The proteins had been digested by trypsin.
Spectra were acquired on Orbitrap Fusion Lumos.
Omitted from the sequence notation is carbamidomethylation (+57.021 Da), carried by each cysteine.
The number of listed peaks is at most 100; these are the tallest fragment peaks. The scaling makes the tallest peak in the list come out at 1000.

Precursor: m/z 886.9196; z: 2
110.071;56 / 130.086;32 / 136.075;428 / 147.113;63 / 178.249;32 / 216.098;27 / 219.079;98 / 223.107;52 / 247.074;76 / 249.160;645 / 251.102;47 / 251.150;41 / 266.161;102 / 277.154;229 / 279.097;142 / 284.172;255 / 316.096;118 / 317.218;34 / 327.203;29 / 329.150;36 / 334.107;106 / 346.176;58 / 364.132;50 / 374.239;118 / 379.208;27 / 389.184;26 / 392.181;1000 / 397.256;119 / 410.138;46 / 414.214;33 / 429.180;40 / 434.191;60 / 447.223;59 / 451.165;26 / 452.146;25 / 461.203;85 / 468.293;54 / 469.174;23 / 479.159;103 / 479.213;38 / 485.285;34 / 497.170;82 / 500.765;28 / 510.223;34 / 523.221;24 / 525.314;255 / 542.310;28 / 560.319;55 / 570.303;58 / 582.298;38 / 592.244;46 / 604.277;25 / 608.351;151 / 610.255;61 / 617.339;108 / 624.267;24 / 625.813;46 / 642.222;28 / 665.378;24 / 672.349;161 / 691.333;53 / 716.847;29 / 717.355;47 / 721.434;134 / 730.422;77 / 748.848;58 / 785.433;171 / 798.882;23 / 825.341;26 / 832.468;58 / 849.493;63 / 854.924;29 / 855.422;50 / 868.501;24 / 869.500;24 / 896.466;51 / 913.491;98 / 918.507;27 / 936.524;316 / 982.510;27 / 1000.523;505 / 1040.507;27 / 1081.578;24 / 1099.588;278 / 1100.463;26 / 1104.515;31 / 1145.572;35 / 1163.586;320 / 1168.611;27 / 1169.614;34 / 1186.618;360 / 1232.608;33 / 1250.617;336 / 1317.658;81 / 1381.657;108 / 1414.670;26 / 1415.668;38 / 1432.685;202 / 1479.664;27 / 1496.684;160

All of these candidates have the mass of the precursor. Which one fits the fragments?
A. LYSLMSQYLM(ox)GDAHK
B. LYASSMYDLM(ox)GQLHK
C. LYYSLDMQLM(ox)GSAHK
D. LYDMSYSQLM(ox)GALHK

Selected: D, LYDMSYSQLM(ox)GALHK.

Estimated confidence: near certain
Peak assignments: 110.071 is imm H; 130.086 is y(1)-NH3; 136.075 is imm Y; 147.113 is y(1); 216.098 is internal-SQ; 219.079 is internal-MS; 223.107 is internal-SY-CO; 247.074 is internal-DM; 249.160 is a(2); 251.102 is internal-SY; 251.150 is internal-LH; 266.161 is y(2)-H2O; 277.154 is b(2); 279.097 is internal-YD; 284.172 is y(2); 316.096 is internal-DMS-H2O; 334.107 is internal-DMS; 379.208 is internal-GALH; 389.184 is internal-QLM(ox); 392.181 is b(3); 397.256 is y(3); 410.138 is internal-YDM; 468.293 is y(4); 469.174 is internal-MSYS; 497.170 is internal-YDMS; 500.765 is y(9)++; 523.221 is b(4); 525.314 is y(5); 582.298 is y(10)++; 592.244 is b(5)-H2O; 608.351 is y(6)-CH4SO; 610.255 is b(5); 625.813 is y(11)++; 672.349 is y(6); 691.333 is y(12)++; 716.847 is y(13)-CH4SO++; 717.355 is y(13)-CH4SO++ isotope; 721.434 is y(7)-CH4SO; 748.848 is y(13)++; 785.433 is y(7); 849.493 is y(8)-CH4SO; 854.924 is parent-CH4SO++; 855.422 is parent-CH4SO++ isotope; 896.466 is y(8)-NH3; 913.491 is y(8); 936.524 is y(9)-CH4SO; 982.510 is y(9)-H2O; 1000.523 is y(9); 1099.588 is y(10)-CH4SO; 1145.572 is y(10)-H2O; 1163.586 is y(10); 1186.618 is y(11)-CH4SO; 1232.608 is y(11)-H2O; 1250.617 is y(11); 1317.658 is y(12)-CH4SO; 1381.657 is y(12); 1432.685 is y(13)-CH4SO; 1479.664 is y(13)-NH3; 1496.684 is y(13)